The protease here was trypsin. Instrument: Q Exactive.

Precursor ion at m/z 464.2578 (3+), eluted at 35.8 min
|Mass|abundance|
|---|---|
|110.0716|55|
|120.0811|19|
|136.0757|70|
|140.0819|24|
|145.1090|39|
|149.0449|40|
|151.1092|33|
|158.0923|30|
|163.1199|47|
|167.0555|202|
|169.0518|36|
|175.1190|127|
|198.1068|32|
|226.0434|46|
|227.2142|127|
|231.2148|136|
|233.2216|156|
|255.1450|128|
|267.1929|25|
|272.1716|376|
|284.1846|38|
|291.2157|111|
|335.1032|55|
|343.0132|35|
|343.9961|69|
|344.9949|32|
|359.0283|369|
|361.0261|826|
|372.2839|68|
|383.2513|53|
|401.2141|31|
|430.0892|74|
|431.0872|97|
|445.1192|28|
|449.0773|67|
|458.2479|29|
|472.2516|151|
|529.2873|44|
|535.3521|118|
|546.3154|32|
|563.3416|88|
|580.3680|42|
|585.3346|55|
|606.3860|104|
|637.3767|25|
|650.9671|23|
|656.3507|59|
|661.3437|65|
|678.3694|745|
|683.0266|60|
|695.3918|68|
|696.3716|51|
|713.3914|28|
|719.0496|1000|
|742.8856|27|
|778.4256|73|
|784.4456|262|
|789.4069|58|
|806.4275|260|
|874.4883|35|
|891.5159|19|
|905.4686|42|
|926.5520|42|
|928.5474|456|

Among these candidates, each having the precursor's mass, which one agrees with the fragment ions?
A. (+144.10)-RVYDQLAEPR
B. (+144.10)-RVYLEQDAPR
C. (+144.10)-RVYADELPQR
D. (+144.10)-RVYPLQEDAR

A
In terms of matched b and y ions, the counts are 10 for A, 4 for B, 3 for C and 3 for D.

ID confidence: firm, 99%
Peak identities:
b4: 678.37
y2: 272.17
b5: 806.43
y4: 472.25
y2-NH3: 255.15
y1: 175.12
a3: 535.35
b3: 563.34
immonium Y: 136.08
a2: 372.28
b4-NH3: 661.34
b5-NH3: 789.41
y5: 585.33
b2-NH3: 383.25
y6-NH3: 696.37
tag ion: 145.11
b1^2: 151.11
b3-NH3: 546.32
y3: 401.21
y1-NH3: 158.09
y6: 713.39